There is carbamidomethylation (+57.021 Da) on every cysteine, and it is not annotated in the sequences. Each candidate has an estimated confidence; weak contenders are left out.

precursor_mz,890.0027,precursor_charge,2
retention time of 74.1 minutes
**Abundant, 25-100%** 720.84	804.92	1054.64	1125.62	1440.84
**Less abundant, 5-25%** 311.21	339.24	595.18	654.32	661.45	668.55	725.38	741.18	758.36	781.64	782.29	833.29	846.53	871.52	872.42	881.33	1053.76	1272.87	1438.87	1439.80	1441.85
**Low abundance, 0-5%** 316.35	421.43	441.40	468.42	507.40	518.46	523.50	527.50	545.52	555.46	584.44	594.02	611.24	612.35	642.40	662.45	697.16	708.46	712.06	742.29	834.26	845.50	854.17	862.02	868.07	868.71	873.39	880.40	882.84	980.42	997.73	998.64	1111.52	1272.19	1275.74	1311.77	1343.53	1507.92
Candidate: IGPAPAFAGDTISLTITK[Label:13C(6)]
Assignment confidence: secure, 99%
Other contenders: none
Formula: C75[13C]6H133N19O25
Error: -0.7 ppm
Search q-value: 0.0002
Protein's organism: Mus musculus
Precursor neutral mass: 1777.991 Da
Order not shown by the fragments: P3-A4, P5-A6, D10-T11, S13-L14, T15-K18
Interpreted peaks: y4 = 468.42; y6 = 668.55; y7 = 781.64; y9 = 997.73; y10 = 1054.64; y11 = 1125.62; y12 = 1272.87; y14 = 1440.84; y14^2 = 720.84; y16^2 = 804.92; y17^2 = 833.29; b4 = 339.24; b6 = 507.40; b7 = 654.32; b8 = 725.38; b9 = 782.29; b12 = 1111.52; b14 = 1311.77; b16-18 = 1507.92; a4 = 311.21; y14+i = 1441.85

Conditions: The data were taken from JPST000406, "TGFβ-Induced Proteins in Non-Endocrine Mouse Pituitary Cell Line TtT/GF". The sample is from Mus musculus. Conditions of this sample: strain: TtT/GF; material: cultured cells; silac mix: vehicle (light) and SB431542 TGFβ receptor I inhibitor (heavy); fraction: fraction 21. The sample was digested using trypsin. Tandem mass spectra were obtained on LTQ Orbitrap. Low-resolution MS/MS; allow 0.5 m/z on fragment masses.